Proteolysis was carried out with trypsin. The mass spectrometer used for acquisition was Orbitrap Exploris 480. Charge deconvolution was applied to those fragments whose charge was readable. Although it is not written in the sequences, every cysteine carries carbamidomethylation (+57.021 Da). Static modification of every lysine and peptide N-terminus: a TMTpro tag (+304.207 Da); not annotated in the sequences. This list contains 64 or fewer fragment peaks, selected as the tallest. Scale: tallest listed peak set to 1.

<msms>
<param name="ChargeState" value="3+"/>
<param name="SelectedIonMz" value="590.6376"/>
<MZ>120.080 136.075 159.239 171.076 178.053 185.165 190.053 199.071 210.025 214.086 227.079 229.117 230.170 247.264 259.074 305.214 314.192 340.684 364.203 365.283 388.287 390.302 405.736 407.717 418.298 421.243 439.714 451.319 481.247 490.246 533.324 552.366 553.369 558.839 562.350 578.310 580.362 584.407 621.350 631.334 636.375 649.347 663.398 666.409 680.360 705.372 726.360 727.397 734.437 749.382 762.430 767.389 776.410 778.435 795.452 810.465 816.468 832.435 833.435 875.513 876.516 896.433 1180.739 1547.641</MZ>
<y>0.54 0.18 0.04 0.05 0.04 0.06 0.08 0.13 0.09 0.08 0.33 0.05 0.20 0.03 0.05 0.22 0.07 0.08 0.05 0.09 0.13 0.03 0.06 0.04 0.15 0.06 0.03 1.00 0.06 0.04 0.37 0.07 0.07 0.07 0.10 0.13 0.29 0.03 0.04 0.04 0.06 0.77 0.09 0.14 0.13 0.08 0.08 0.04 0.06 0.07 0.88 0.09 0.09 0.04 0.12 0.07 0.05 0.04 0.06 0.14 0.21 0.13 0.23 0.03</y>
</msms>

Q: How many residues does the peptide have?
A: Its length is 9 residues.

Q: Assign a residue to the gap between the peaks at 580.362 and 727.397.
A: The spacing of 147.035 matches methionine (M) with oxidation, whose residue mass is 147.035.

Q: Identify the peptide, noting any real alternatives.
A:
- IDM[+15.9949]SEFM[+15.9949]EK (secure)

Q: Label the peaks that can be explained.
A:
m/z 120.080: immonium F
m/z 305.214: whole tag
m/z 364.203: y3++
m/z 390.302: a1
m/z 418.298: b1
m/z 451.319: y1
m/z 533.324: b2
m/z 562.350: y2-H2O
m/z 580.362: y2
m/z 663.398: y3-CH4SO
m/z 680.360: b3
m/z 727.397: y3
m/z 749.382: b4-H2O
m/z 767.389: b4
m/z 810.465: y4-CH4SO
m/z 832.435: b5-CH4SO
m/z 896.433: b5

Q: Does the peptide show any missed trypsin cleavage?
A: Zero missed sites.

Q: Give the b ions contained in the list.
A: b1, b2, b3, b4 and b5.